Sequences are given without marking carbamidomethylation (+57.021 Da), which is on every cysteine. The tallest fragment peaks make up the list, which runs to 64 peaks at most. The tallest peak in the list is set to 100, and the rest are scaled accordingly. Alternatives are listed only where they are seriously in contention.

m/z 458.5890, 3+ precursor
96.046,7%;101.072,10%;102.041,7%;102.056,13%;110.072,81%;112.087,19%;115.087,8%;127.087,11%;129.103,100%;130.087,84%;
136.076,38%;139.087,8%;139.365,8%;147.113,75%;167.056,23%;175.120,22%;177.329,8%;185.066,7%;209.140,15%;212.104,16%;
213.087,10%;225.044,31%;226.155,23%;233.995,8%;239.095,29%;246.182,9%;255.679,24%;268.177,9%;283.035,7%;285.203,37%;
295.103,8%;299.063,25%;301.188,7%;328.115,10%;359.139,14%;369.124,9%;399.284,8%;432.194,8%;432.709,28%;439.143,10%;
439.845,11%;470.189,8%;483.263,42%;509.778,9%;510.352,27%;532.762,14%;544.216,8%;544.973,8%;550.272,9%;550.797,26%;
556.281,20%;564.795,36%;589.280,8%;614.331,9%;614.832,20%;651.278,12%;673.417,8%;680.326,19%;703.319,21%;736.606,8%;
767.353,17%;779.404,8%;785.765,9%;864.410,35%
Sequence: RKPKPDDQYVK (confidence 0.99)
Modifications: none; Calculated monoisotopic mass: 1372.7463 Da; Share of listed intensity explained: 50%; Bonds covered: 6 of 10; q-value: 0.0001; Species: Sparus aurata; Neutral mass: 1372.745 Da
Fragment annotation:
147.113,y1+
246.182,y2+
767.353,y6+
864.410,y7+
432.709,y7++
285.203,b2+
510.352,b4+
255.679,b4++
483.263,b8++
564.795,b9++
614.331,b10++
129.103,y1-H2O+
130.087,y1-NH3+
268.177,b2-NH3+
556.281,b9-NH3++
328.115,int. PDD
101.072,Imm-Q
112.087,Imm-R-NH3
136.076,Imm-Y

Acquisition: The sample under study is from Sparus aurata. Recorded for this sample: material: liver; trial: overcrowding; time: 54 days. Cleaved with trypsin. Spectra from Q Exactive.